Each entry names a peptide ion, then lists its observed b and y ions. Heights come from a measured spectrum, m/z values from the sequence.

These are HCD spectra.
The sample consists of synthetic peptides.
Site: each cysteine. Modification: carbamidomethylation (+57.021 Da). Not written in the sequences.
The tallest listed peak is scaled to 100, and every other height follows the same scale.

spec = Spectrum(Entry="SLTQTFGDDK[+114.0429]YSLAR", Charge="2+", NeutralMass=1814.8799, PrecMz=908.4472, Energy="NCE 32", data={175.1190: (18, "y(1)"), 201.1234: (44, "b(2)"), 246.1561: (12, "y(2)"), 302.1711: (13, "b(3)"), 359.2401: (9, "y(3)"), 430.2296: (4, "b(4)"), 446.2722: (24, "y(4)"), 531.2773: (6, "b(5)"), 569.7780: (4, "y(9)^2"), 609.3355: (30, "y(5)"), 643.3122: (5, "y(10)^2"), 693.8361: (4, "y(11)^2"), 808.3892: (4, "y(13)^2"), 851.4734: (40, "y(6)"), 966.5003: (36, "y(7)"), 1081.5272: (21, "y(8)"), 1138.5487: (100, "y(9)"), 1285.6172: (74, "y(10)"), 1370.6223: (3, "b(11)"), 1386.6648: (67, "y(11)"), 1514.7234: (9, "y(12)"), 1615.7711: (6, "y(13)")})

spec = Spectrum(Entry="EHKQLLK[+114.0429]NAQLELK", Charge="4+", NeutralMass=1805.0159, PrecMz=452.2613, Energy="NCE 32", data={147.1128: (56, "y(1)"), 251.6654: (4, "y(4)^2"), 260.1969: (91, "y(2)"), 267.1088: (25, "b(2)"), 318.6768: (2, "b(5)^2"), 375.2189: (2, "b(6)^2"), 389.2395: (36, "y(3)"), 392.8876: (7, "b(9)^3"), 395.2037: (6, "b(3)"), 496.2878: (10, "b(7)^2"), 502.3235: (100, "y(4)"), 516.2827: (8, "b(12)^3"), 523.2623: (10, "b(4)"), 529.3036: (6, "y(8)^2"), 553.3093: (7, "b(8)^2"), 588.8278: (11, "b(9)^2"), 630.3821: (21, "y(5)"), 636.3464: (12, "b(5)"), 701.4192: (10, "y(6)"), 749.4304: (11, "b(6)"), 815.4622: (10, "y(7)")})

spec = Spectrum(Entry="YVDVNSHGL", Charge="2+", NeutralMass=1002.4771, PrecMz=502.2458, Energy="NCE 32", data={132.1019: (2, "y(1)"), 189.1234: (21, "y(2)"), 263.1390: (19, "b(2)"), 326.1823: (34, "y(3)"), 378.1660: (12, "b(3)"), 413.2143: (14, "y(4)"), 527.2573: (19, "y(5)"), 626.3256: (18, "y(6)"), 741.3526: (100, "y(7)"), 840.4210: (19, "y(8)")})